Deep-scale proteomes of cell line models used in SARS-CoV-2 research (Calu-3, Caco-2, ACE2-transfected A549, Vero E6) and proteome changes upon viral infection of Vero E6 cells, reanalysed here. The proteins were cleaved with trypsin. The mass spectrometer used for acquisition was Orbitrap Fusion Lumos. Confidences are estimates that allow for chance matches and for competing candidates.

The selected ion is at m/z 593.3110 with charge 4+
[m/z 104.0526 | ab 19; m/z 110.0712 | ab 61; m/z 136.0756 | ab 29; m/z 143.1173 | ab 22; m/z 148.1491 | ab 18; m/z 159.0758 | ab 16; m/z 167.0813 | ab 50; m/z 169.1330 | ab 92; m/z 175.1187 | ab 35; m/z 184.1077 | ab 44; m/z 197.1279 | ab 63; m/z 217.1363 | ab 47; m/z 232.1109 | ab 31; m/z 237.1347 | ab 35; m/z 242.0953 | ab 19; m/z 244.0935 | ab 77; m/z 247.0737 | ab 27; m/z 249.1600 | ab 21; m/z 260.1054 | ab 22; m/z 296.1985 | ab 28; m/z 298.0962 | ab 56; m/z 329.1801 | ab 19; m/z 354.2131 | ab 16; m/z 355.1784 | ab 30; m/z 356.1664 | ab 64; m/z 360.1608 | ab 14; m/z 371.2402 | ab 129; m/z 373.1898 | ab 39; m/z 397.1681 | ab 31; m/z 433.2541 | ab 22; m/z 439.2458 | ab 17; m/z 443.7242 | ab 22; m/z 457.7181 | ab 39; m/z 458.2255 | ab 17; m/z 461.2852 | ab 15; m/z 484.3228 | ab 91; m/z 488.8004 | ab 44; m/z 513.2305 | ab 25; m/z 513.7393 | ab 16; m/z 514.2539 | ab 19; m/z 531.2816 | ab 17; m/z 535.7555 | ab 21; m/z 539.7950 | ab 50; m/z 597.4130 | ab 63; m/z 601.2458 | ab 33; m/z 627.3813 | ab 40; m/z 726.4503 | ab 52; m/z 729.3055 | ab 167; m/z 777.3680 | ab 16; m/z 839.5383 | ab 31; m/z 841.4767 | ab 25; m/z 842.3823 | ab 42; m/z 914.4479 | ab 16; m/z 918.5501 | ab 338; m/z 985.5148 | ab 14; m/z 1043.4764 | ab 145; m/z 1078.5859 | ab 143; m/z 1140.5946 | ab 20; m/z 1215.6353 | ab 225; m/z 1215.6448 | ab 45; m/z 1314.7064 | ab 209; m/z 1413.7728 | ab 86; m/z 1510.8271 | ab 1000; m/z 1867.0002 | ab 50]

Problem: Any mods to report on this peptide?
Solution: Affirmative: carbamidomethylation on C13.

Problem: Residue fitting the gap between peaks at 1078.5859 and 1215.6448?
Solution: The interval measures 137.0589 and matches histidine (H), residue mass 137.0589.

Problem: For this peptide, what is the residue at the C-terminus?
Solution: Arginine [R].

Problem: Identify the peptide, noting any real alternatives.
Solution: {"QMLMDAGLPVVHC[Carbamidomethyl]PSHIIPVR": "99%"}

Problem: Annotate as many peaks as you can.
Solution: M immonium = 104.05; H immonium = 110.07; internal-PV-CO = 169.13; y(1) = 175.12; internal-PV = 197.13; a(2) = 232.11; internal-VH = 237.13; b(2)-H2O = 242.10; internal-DAG = 244.09; internal-MD = 247.07; b(2) = 260.11; internal-PVV = 296.20; internal-HC[Carbamidomethyl] = 298.10; y(3)-NH3 = 354.21; b(3)-H2O = 355.18; b(3)-NH3 = 356.17; internal-LMD = 360.16; y(3) = 371.24; b(3) = 373.19; internal-PVVH = 433.25; internal-HIIP = 461.29; y(4) = 484.32; y(9)-NH3 2+ = 531.28; y(9) 2+ = 539.80; y(5) = 597.41; b(5)-H2O = 601.25; b(7)-H2O = 729.31; b(8)-H2O = 842.38; y(8) = 918.55; y(9) = 1078.59; y(10) = 1215.64; y(11) = 1314.71; y(12) = 1413.77; y(13) = 1510.83; y(17) = 1867.00

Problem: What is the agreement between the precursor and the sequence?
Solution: Theory gives m/z 593.3115; the error is then -0.9 ppm.

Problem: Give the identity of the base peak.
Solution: m/z 1510.8271 is y(13): the last 13 residues (PVVHCPSHIIPVR), charge 1+.

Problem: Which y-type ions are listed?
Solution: y1, y3, y4, y5, y8, y9, y10, y11, y12, y13 and y17.

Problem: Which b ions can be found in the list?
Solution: b2 and b3.